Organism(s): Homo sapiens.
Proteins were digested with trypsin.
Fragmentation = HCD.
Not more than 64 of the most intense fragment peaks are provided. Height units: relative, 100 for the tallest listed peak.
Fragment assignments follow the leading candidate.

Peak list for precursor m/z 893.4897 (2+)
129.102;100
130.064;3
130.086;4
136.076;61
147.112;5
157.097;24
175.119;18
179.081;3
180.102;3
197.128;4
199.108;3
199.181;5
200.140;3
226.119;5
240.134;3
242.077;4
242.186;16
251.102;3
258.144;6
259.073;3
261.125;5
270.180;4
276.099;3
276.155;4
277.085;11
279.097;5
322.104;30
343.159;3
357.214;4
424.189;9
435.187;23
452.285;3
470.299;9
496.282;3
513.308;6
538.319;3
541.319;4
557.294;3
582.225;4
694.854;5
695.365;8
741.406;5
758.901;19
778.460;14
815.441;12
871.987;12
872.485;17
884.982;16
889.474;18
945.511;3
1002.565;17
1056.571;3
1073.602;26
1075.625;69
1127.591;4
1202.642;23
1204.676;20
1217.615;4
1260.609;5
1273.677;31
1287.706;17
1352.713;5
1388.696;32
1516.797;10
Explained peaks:
mz,ion
147.112,y1 +K
276.155,y2 +E
889.474,y7
1002.565,y8 +L
1073.602,y9 +A
1202.642,y10 +E
1273.677,y11 +A
1388.696,y12 +D
694.854,y12++
1516.797,y13 +K
758.901,y13++
815.441,y14++ +L
157.097,b1 +[Carbamyl]-L
270.180,b2 +L
513.308,b4 +KD
130.086,y1-NH3
258.144,y2-H2O
1056.571,y9-NH3
496.282,b4-NH3
695.365,b6-H2O
129.102,a1
242.186,a2
884.982,precursor-NH3++
357.214,int LKD
Best hit: [Carbamyl]-LLKDAEALSQRLEEK
Estimated probability: 99%
PTMs: carbamylation on the N-terminus
Calculated monoisotopic mass: 1784.9632 Da
Precursor mass error: +0.9 ppm
Matched intensity: 49%
Observed mass: 1784.965 Da